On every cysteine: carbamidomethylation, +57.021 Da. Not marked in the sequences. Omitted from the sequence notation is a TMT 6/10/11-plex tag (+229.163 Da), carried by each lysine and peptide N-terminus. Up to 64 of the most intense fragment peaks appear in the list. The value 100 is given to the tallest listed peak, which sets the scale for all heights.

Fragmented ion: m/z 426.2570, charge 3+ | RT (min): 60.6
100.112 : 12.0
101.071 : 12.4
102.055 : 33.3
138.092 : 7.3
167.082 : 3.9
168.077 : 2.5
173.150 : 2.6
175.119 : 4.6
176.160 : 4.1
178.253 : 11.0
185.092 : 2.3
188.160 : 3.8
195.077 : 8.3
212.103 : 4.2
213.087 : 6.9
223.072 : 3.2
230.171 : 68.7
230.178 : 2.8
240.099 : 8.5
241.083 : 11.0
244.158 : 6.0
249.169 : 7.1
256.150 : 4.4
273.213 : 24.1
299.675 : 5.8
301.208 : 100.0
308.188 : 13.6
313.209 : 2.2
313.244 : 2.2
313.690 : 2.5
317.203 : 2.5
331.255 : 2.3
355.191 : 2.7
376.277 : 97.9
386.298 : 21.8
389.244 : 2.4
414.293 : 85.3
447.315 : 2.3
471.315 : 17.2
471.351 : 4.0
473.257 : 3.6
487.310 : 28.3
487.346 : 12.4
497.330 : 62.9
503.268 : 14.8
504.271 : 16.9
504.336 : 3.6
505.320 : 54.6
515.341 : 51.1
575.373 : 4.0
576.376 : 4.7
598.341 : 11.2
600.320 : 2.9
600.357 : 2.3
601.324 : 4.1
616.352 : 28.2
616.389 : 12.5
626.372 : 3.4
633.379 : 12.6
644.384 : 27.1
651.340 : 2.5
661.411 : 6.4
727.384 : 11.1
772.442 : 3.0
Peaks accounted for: 376.28 (y1); 505.32 (y2); 633.38 (y3); 301.21 (b1); 414.29 (b2); 515.34 (b3); 644.38 (b4); 772.44 (b5); 487.31 (y2-H2O); 244.16 (y2-H2O++); 616.35 (y3-NH3); 308.19 (y3-H2O++); 497.33 (b3-H2O); 626.37 (b4-H2O); 273.21 (a1); 386.30 (a2); 487.35 (a3); 616.39 (a4); 101.07 (immonium Q); 102.06 (immonium E); 230.17 (whole tag)
Rank 1: ALTEQEK, 99%
Modified residues: only the fixed ones | Molecular formula: C50[13C]8H99N11[15N]2O18 | Calculated monoisotopic mass: 1275.7440 Da | Precursor error: +4.0 ppm | Matched intensity: 76% | Backbone bonds with an ion: 6 of 6 | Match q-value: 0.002 | Neutral mass: 1275.749 Da

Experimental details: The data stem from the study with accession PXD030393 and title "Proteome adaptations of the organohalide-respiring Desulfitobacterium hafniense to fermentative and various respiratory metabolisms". The biological material was derived from Desulfitobacterium hafniense DCB-2. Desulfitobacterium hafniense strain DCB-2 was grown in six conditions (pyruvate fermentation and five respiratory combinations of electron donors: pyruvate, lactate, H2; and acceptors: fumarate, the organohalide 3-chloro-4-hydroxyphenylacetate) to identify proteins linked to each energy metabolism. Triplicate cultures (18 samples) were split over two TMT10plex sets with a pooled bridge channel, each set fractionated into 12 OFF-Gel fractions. Sample conditions: strain: DCB-2; material: cells; extract: OFF-Gel peptide fraction; fraction: 02. Enzymatic digestion was performed using trypsin. Mass spectrometer Orbitrap Fusion Lumos, fragmentation HCD.